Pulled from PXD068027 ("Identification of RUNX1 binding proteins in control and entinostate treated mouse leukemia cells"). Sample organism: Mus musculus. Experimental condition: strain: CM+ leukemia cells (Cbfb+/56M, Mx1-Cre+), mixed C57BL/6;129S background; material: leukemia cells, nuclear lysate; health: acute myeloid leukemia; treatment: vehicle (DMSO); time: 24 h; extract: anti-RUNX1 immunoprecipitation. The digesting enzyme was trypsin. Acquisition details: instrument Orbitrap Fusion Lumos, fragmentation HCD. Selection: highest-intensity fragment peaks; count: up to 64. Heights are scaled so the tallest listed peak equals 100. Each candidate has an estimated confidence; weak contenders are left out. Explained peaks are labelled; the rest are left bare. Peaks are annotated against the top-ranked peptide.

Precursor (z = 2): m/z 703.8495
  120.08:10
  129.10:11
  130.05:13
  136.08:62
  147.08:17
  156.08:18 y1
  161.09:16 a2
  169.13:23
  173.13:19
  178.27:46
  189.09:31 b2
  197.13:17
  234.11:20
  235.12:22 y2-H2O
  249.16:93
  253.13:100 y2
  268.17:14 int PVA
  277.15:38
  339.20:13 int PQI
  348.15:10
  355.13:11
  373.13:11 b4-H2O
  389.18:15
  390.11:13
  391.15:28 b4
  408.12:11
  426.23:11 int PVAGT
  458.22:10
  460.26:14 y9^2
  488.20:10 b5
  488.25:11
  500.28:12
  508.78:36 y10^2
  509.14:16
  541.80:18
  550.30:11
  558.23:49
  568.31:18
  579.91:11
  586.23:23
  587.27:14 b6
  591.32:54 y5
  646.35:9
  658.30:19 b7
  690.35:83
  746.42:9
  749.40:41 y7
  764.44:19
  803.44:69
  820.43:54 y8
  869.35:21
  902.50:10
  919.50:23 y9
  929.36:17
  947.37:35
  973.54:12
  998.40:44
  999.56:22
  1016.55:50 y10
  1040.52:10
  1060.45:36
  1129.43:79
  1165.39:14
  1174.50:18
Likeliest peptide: TSSDPVAGTPQIPH (confidence 99%)
Chemical formula: C60H95N17O22; Backbone bonds with an ion: 8 of 13; Observed mass: 1405.684 Da; Termini: one end was not made by the enzyme